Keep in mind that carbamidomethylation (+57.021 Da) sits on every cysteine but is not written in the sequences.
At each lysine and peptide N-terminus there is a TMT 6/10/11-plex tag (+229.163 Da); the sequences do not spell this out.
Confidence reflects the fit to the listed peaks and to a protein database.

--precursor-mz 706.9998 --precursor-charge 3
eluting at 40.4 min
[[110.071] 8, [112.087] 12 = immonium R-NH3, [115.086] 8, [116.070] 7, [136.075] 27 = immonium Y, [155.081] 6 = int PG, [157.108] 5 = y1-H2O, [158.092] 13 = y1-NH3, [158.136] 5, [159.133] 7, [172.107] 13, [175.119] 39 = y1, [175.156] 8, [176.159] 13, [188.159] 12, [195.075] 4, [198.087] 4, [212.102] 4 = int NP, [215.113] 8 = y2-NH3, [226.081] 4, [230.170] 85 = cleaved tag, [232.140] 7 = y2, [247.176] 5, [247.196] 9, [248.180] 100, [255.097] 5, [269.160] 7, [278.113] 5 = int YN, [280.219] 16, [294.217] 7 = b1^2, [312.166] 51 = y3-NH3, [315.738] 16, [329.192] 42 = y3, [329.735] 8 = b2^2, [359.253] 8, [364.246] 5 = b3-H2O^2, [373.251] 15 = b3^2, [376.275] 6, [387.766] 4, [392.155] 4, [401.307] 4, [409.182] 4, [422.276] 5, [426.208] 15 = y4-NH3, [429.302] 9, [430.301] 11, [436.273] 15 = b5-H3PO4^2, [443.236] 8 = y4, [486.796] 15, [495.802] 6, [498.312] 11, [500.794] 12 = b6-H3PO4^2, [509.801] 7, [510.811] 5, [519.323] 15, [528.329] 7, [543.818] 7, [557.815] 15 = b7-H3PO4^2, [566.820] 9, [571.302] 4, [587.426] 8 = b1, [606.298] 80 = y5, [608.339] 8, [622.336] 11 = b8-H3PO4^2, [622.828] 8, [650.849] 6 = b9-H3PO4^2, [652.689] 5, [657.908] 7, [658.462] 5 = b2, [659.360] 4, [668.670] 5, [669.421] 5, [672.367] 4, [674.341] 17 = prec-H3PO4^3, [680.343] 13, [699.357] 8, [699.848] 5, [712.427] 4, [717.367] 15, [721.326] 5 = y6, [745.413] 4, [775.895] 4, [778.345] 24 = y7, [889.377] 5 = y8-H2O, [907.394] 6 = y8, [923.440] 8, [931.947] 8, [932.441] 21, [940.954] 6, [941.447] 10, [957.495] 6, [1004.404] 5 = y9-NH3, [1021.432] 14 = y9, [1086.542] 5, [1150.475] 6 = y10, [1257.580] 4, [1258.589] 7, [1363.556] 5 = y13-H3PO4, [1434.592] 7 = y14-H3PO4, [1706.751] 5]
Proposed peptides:
- KASGS[Phospho]ENEGDYNPGR: 75%
- KAS[Phospho]GSENEGDYNPGR: 20%
The fragments leave the site open.
Protein match: DNA topoisomerase 2-beta (TOP2B, Q02880); Taxon: Homo sapiens; Neutral mass: 2117.978 Da

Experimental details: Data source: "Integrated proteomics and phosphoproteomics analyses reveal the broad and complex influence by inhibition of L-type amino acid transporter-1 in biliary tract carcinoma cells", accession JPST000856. Sample source (organism): Homo sapiens. The sample: strain: KKU-213; material: biliary tract cancer cells; extract: IMAC phosphopeptide enrichment. Enzyme: trypsin. Tandem mass spectra were obtained on Q Exactive.